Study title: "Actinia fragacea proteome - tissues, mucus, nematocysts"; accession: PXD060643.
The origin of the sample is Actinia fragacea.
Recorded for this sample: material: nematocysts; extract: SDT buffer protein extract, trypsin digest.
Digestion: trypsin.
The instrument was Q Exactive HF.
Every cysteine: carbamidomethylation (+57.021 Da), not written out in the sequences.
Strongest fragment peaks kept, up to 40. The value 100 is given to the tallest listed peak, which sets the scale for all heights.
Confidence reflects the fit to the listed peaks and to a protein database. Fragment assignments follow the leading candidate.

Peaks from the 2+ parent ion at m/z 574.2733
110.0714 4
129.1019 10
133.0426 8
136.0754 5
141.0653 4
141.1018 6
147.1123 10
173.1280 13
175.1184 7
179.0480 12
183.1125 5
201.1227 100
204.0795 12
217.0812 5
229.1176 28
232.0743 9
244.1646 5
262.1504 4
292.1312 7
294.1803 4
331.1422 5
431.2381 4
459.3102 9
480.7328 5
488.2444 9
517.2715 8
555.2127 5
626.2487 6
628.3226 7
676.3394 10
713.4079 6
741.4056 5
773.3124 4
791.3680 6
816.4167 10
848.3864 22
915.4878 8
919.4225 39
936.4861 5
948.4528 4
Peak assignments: y1 147.1123, y2 294.1803, y3 431.2381, y6 676.3394, y7 791.3680, y8 848.3864, y9 919.4225, b2 229.1176, y1-H2O 129.1019, a2 201.1227, int(DT) 217.0812, immonium H 110.0714
Best candidate: DIAGDTSGHFK
Posterior probability: 99%
Chemical formula: C49H74N14O18 | Calculated mass: 1146.5306 Da | Precursor mass error: +1.3 ppm | Explained intensity: 56% | Bond coverage: 7 of 10 | From protein: Annexin (LOC116292804, A0A6P8HTJ7) | Neutral mass: 1146.532 Da | Order not shown by the fragments: D1-I2, T6-G8